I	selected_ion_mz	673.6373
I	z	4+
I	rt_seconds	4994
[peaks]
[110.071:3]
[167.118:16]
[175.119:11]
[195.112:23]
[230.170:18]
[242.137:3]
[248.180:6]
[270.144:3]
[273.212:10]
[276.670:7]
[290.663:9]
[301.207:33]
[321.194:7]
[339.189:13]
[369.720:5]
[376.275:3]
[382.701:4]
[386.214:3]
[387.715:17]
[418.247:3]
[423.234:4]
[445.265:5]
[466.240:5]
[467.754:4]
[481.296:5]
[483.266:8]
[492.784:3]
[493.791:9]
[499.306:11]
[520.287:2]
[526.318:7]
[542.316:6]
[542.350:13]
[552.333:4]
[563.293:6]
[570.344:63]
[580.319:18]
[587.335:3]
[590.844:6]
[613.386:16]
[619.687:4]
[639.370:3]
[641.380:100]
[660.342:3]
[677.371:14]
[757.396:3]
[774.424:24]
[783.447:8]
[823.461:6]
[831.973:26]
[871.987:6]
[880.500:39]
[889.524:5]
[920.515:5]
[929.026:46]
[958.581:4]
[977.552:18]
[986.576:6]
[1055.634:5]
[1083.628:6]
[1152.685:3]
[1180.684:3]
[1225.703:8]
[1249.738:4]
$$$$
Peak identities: 175.119 [y1+], 386.214 [y3+], 483.266 [y4+], 242.137 [y4++], 580.319 [y5+], 290.663 [y5++], 677.371 [y6+], 339.189 [y6++], 774.424 [y7+], 387.715 [y7++], 1225.703 [y12+], 783.447 [y15++], 831.973 [y16++], 880.500 [y17++], 587.335 [y17+++], 929.026 [y18++], 619.687 [y18+++], 977.552 [y19++], 301.207 [b1+], 499.306 [b3+], 570.344 [b4+], 641.380 [b5+], 466.240 [y4-NH3+], 563.293 [y5-NH3+], 660.342 [y6-NH3+], 757.396 [y7-NH3+], 823.461 [y16-NH3++], 871.987 [y17-NH3++], 920.515 [y18-NH3++], 481.296 [b3-H2O+], 552.333 [b4-H2O+], 273.212 [a1+], 542.350 [a4+], 613.386 [a5+], 167.118 [int(PP-CO)], 195.112 [int(PP)], 270.144 [int(PTA)], 230.170 [cleaved tag]
Peptide candidates: {"[+229.1629]-APTAAPPPPPPSRPGVVVPPPPPNR": "99%"}
Mods: a TMT 6/10/11-plex tag on the N-terminus; Bonds covered: 16 of 24; Protein: Actin nucleation-promoting factor WASL (Wasl, Q91YD9); Precursor neutral mass: 2690.520 Da; Residues whose order the peaks leave open: P2-T3, P11-R13, P14-V18, P23-N24

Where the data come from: Sample origin: Mus musculus. Conditions of this sample: material: primary lung fibroblasts; tmt channels: control, hypoosmotic, hyperosmotic, low temperature, high temperature (duplicates) mixed in one run. Proteolytic enzyme: trypsin. Instrument = Q Exactive; fragmentation = HCD.